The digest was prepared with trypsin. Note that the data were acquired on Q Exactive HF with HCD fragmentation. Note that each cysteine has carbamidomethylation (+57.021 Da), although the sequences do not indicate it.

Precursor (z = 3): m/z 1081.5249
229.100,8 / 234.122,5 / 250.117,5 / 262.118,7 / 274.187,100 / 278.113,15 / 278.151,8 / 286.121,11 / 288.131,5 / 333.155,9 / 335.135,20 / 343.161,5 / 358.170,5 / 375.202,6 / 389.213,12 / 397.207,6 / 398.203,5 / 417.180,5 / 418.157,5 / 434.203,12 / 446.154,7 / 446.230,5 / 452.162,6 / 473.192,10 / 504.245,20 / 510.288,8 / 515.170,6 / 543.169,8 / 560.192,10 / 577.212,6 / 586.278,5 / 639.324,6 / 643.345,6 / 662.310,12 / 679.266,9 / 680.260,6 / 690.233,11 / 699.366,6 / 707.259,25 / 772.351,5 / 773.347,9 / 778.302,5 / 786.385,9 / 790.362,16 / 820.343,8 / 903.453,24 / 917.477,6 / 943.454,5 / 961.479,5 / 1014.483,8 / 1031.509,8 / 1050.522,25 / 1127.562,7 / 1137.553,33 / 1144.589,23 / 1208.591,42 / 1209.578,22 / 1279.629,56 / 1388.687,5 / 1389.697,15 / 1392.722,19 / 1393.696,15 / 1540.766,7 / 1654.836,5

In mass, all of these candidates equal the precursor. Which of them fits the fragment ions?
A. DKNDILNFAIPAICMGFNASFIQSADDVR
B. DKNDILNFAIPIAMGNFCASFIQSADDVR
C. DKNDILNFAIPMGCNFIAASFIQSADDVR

C

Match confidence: near certain
Interpreted peaks: PM internal = 229.100 | NF-CO internal = 234.122 | NF internal = 262.118 | y2 = 274.187 | PMG internal = 286.121 | NFA internal = 333.155 | NDI internal = 343.161 | b3 = 358.170 | LNF internal = 375.202 | y3 = 389.213 | b7-H2O++ = 398.203 | PMGC internal = 446.154 | b4 = 473.192 | y4 = 504.245 | PMGCN internal = 560.192 | b5 = 586.278 | y6 = 662.310 | b6 = 699.366 | PMGCNF internal = 707.259 | y7-H2O = 772.351 | y7-NH3 = 773.347 | b14-H2O++ = 786.385 | y7 = 790.362 | y8 = 903.453 | b8-NH3 = 943.454 | b9-NH3 = 1014.483 | b9 = 1031.509 | y9 = 1050.522 | b10-NH3 = 1127.562 | y10 = 1137.553 | b10 = 1144.589 | y11 = 1208.591 | y12 = 1279.629 | y13 = 1392.722